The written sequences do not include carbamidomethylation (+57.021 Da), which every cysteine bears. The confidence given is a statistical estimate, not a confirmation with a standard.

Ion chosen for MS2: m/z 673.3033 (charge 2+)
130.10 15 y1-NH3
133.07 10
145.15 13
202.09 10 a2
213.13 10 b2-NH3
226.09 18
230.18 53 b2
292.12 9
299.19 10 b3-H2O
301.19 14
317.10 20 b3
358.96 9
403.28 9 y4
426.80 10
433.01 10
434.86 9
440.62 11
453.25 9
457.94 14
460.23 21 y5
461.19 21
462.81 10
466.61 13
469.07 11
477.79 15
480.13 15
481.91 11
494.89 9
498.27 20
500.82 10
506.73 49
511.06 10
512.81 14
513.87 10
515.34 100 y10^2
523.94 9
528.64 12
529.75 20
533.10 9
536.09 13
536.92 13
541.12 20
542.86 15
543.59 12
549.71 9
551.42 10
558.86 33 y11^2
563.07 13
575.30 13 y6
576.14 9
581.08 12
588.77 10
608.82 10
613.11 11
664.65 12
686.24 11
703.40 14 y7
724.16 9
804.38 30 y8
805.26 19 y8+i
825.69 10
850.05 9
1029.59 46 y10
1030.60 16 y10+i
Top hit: NDSPQTQDGQGAK (confidence 0.99)
Modified residues: none; Formula: C52H84N18O24; Theoretical neutral mass: 1344.5906 Da; Error: +1.1 ppm; Matched intensity: 41%; Bond coverage: 7 of 12; Neutral mass: 1344.592 Da

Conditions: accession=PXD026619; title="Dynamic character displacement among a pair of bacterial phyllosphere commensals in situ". Species listed for the study: Rhizobium sp. Leaf68 and Sphingomonas sp. Leaf257. Protease: trypsin. Mass spectrometer: Orbitrap Fusion. Fragmentation method: HCD. Fragment masses are of low resolution, good to about 0.5 m/z.